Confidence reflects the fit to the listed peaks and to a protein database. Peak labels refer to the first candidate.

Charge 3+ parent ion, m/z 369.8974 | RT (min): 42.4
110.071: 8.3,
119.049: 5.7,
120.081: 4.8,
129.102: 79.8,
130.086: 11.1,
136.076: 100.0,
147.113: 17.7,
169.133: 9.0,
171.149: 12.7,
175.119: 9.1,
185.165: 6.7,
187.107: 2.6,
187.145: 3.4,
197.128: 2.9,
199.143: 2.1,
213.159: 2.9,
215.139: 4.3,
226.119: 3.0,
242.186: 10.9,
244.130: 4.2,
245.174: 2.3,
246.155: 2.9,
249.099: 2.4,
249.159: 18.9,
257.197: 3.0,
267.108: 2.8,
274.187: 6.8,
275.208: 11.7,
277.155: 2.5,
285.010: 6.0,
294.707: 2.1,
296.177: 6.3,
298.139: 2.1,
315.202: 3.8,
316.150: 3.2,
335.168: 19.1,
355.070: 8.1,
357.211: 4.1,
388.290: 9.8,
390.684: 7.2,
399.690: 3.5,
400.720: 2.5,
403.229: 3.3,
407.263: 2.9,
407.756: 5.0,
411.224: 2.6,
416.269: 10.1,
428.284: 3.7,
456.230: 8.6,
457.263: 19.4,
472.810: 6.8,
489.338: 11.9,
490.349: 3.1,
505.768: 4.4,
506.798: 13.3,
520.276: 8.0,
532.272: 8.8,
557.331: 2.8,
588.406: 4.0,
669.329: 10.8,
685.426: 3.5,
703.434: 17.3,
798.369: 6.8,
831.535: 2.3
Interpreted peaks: y(1)-H2O 129.102, y(1)-NH3 130.086, immonium Y 136.076, y(1) 147.113, TL-CO internal 187.145, TL-H2O internal 197.128, TL internal 215.139, LK internal 242.186, KD internal 244.130, y(4)²⁺ 245.174, a(2) 249.159, y(2)-H2O 257.197, y(2) 275.208, b(2) 277.155, y(5)²⁺ 294.707, DVT-H2O internal 298.139, DVT internal 316.150, LKD internal 357.211, y(3) 388.290, y(7)-H2O²⁺ 407.263, y(7)-NH3²⁺ 407.756, y(7)²⁺ 416.269, y(8)²⁺ 472.810, y(4) 489.338, b(4) 520.276, y(5) 588.406, y(6)-H2O 685.426, y(6) 703.434, y(7) 831.535
Plausible peptides:
#1 YLKDVTLKK [0.99]
Mods: none
Molecular formula: C52H90N12O14
Calculated monoisotopic mass: 1106.6699 Da
Intensity explained: 62%
Apparently also in the isolation window: VVLEHEEVR [z=3] - y(1) 175.119, b(2) 199.143, y(2) 274.187, y(3) 403.229, y(4) 532.272, y(5) 669.329, y(6) 798.369

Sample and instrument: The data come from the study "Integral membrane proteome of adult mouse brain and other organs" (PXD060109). Organism: Mus musculus. The sample: genotype: wild type; material: spleen; extract: integral membrane fraction (carbonate-extracted); time: adult. Cleaved with trypsin.